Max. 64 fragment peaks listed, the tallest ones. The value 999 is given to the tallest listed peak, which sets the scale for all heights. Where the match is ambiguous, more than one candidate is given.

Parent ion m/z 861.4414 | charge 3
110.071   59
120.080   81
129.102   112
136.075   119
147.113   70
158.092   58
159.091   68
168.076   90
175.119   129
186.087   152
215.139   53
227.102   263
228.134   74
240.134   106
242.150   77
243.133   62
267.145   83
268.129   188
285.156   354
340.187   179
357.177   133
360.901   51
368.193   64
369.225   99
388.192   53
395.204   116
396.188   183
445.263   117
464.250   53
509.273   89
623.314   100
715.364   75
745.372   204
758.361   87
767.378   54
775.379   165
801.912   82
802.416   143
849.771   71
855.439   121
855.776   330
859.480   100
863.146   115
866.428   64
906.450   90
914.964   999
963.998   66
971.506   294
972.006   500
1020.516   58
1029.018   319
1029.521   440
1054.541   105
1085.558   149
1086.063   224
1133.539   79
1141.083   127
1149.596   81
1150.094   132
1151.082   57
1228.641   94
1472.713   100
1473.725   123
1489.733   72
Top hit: QGVQLDIPEIPELFIDNTDRNR (confidence 0.99)
Theoretical neutral mass: 2581.3136 Da; Precursor error: -4.4 ppm; Intensity explained: 82%; Bond coverage: 12 of 21; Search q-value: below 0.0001; Measured neutral mass: 2581.302 Da; Order taken from the database: Q1-G2, P11-D16, N17-D19, R20-N21
Interpreted peaks: 120.080 = imm F, 158.092 = a2, 168.076 = b2-H2O, 175.119 = y1, 186.087 = b2, 215.139 = int. EI-CO, 227.102 = int. PE, 228.134 = int. VQ, 242.150 = int. QL, 243.133 = int. EI, 267.145 = b3-H2O, 268.129 = b3-NH3, 285.156 = b3, 340.187 = int. IPE, 357.177 = int. QLD, 388.192 = y6++, 395.204 = b4-H2O, 396.188 = b4-NH3, 445.263 = y3, 509.273 = b5-NH3, 623.314 = b6-H2O, 715.364 = int. PELFID, 745.372 = y12++, 775.379 = y6, 801.912 = y13++, 802.416 = y13++ iso1, 855.439 = precursor-H2O+++, 855.776 = precursor-NH3+++, 866.428 = y14++, 906.450 = y15-NH3++, 914.964 = y15++, 971.506 = y16++, 972.006 = y16++ iso1, 1029.018 = y17++, 1029.521 = y17++ iso1, 1085.558 = y18++, 1086.063 = y18++ iso1, 1133.539 = y9-NH3, 1141.083 = y19-NH3++, 1149.596 = y19++, 1150.094 = y19++ iso1, 1472.713 = y12-NH3, 1473.725 = y12-NH3 iso1, 1489.733 = y12

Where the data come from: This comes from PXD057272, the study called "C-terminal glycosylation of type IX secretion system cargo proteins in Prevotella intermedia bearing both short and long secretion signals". This one is from Prevotella intermedia ATCC 25611 = DSM 20706. Experimental condition: strain: ATCC 25611; medium: brain-heart infusion and tryptic soy broth with hemin, vitamin K and cysteine; time: 24 h growth. Digestion: trypsin. Instrument = Orbitrap Fusion Lumos.